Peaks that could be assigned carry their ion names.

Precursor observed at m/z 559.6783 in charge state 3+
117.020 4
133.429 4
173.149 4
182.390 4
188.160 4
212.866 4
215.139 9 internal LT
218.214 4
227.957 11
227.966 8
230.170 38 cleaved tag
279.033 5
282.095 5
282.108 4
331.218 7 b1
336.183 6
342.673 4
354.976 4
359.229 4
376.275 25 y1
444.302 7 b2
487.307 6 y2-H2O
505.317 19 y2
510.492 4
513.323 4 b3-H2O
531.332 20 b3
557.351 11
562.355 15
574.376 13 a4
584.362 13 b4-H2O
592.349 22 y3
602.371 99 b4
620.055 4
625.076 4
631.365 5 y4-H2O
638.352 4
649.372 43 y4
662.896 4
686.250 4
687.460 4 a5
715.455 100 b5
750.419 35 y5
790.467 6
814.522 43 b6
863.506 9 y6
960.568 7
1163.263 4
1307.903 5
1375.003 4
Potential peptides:
  [TMT6plex]-TISAIVLTGSEK[TMT6plex] (prob. 0.99)
Elemental formula: C69[13C]8H135N15[15N]2O23; Calculated monoisotopic mass: 1676.0126 Da; Intensity explained: 77%; Backbone bonds with an ion: 11 of 11; Protein's organism: Drosophila melanogaster; Observed mass: 1676.013 Da; Order not shown by the fragments: none

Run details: The sample under study is from Drosophila melanogaster. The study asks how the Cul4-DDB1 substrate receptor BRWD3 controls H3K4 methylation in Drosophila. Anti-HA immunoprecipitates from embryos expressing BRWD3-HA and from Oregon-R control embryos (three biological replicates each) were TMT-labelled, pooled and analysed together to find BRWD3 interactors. Sample conditions: material: embryos; time: 18-24 h after egg laying; extract: anti-HA immunoprecipitation; mixed conditions: BRWD3-HA IP and Oregon-R control IP, 3 replicates each. The proteins underwent trypsin digestion. Run on Orbitrap Fusion, fragmented with HCD.